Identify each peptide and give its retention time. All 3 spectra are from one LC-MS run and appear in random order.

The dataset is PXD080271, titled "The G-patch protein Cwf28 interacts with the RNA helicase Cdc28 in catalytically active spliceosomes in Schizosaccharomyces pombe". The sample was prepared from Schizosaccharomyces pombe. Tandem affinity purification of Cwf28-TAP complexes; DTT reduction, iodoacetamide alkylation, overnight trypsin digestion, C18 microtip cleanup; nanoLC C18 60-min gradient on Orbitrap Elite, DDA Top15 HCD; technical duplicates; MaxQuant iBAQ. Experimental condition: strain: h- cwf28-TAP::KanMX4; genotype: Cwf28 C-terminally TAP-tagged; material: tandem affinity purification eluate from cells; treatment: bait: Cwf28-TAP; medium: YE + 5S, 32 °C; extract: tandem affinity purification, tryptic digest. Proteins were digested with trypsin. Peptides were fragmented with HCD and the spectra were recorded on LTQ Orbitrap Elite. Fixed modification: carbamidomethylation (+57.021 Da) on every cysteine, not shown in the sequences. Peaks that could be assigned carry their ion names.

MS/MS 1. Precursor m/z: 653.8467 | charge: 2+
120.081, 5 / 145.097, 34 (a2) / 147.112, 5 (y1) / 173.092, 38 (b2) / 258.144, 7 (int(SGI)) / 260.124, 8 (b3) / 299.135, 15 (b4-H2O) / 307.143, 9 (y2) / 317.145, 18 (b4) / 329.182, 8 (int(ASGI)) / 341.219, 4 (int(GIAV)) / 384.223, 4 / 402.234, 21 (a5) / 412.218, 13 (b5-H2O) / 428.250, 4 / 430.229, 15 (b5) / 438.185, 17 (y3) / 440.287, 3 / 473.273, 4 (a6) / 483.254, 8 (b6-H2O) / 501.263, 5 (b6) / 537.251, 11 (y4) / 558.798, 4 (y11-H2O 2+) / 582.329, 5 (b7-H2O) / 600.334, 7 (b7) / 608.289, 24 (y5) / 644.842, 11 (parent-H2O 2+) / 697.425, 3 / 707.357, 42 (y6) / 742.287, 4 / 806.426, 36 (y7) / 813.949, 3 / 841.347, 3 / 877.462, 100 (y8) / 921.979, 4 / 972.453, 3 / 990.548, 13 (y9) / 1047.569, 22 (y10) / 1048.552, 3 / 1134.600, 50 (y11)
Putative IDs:
1) TASGIAVVAVMCK [99%]
Recorded at 52.9 min

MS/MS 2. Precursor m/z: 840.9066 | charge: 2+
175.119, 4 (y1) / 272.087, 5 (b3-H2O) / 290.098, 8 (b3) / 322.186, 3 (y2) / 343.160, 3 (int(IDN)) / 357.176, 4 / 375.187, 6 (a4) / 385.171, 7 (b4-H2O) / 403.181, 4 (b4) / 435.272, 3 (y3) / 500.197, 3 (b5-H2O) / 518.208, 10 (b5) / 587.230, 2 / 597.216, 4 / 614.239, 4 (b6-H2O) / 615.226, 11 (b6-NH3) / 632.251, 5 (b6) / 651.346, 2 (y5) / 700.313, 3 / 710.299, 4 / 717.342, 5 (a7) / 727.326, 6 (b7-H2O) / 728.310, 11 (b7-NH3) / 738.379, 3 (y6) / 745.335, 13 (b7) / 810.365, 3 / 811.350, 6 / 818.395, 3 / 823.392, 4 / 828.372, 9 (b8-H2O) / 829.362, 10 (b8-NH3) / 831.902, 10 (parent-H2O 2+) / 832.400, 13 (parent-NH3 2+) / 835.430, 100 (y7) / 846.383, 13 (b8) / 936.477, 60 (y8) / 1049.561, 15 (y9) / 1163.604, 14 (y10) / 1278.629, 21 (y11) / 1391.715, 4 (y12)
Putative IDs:
1) SN(+0.98)SIDNLTPSSELFR [95%]
Recorded at 61.5 min

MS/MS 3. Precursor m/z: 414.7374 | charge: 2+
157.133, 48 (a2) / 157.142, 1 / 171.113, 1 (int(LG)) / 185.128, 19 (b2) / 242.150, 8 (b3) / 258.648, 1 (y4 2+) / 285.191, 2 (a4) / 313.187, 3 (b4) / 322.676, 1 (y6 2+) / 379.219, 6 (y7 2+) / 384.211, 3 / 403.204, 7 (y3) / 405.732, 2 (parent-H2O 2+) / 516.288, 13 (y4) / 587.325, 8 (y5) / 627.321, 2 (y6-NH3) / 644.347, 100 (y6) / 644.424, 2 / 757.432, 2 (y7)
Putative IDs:
1) ALGALNNR [99%]
Recorded at 35.9 min